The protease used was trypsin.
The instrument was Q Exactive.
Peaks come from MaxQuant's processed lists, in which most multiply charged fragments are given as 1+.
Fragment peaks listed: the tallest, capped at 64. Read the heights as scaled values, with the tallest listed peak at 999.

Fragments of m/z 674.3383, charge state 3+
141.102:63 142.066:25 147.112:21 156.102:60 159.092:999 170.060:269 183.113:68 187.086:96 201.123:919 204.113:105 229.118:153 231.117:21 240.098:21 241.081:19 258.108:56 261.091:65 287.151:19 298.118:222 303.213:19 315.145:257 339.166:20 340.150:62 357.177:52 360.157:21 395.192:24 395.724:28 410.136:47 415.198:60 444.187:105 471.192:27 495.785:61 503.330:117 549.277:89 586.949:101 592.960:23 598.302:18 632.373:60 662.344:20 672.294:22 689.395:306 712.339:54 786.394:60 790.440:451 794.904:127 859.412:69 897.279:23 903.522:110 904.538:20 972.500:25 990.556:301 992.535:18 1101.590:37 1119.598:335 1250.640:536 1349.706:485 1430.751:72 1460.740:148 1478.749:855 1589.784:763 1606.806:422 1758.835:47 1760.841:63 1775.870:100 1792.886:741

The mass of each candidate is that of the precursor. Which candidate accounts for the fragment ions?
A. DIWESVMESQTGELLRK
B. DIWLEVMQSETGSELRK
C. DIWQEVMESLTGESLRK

Pick C, DIWQEVMESLTGESLRK. A count of matched b and y ions gives 6 for A, 10 for B and 19 for C.

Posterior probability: 99%
Peak identities: y1 147.112, immonium W 159.092, a2 201.123, b2 229.118, internal-VM 231.117, internal-QE-H2O 240.098, internal-QE 258.108, internal-ME 261.091, internal-WQ-CO 287.151, y2 303.213, internal-WQ 315.145, internal-QEV-H2O 339.166, internal-QEV 357.177, internal-EVM 360.157, y7(2+) 395.724, b3 415.198, internal-WQE 444.187, y9(2+) 495.785, y4 503.330, y15(3+) 598.302, y5 632.373, b5 672.294, y6 689.395, y7 790.440, y14-H2O(2+) 794.904, y8 903.522, y9 990.556, y10-H2O 1101.590, y10 1119.598, y11 1250.640, y12 1349.706, y13-H2O 1460.740, y13 1478.749, y14-NH3 1589.784, y14 1606.806, y15-NH3 1775.870, y15 1792.886